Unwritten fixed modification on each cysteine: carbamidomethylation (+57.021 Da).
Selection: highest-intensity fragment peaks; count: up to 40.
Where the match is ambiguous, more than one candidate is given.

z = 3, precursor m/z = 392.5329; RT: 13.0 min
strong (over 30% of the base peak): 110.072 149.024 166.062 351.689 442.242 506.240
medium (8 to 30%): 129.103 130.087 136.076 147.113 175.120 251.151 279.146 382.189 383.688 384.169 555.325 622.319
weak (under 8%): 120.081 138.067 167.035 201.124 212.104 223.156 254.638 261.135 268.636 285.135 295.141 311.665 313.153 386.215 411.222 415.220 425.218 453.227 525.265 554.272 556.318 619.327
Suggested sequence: PFHATPNTYK
Assignment confidence: 99%
Modifications: none | Calculated mass: 1174.5771 Da | Matched intensity: 33% | Protein: Histone-lysine N-methyltransferase EZH2 (EZH2, Q15910) | Residues: 298-307 | Termini: one end was not made by the enzyme | Stretches of unproven order: P1-H3, T8-Y9
Ions assigned: 147.11 -> y1, 411.22 -> y3, 525.27 -> y4, 622.32 -> y5, 311.67 -> y5²⁺, 382.19 -> b3, 453.23 -> b4, 554.27 -> b5, 129.10 -> y1-H2O, 130.09 -> y1-NH3, 268.64 -> b5-H2O²⁺, 506.24 -> b9-H2O²⁺, 295.14 -> internal-TPN-H2O, 313.15 -> internal-TPN, 110.07 -> imm(H), 120.08 -> imm(F), 136.08 -> imm(Y)

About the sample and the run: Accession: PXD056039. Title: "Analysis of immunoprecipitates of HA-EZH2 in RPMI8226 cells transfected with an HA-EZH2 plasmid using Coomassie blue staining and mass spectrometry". Organism of origin: Homo sapiens. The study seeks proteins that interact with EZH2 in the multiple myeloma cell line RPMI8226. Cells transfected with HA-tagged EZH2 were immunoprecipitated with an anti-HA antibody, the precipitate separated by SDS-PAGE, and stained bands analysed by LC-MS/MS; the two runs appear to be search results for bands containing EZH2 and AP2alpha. The peptides result from digestion with trypsin. Mass spectrometer LTQ Orbitrap, fragmentation HCD.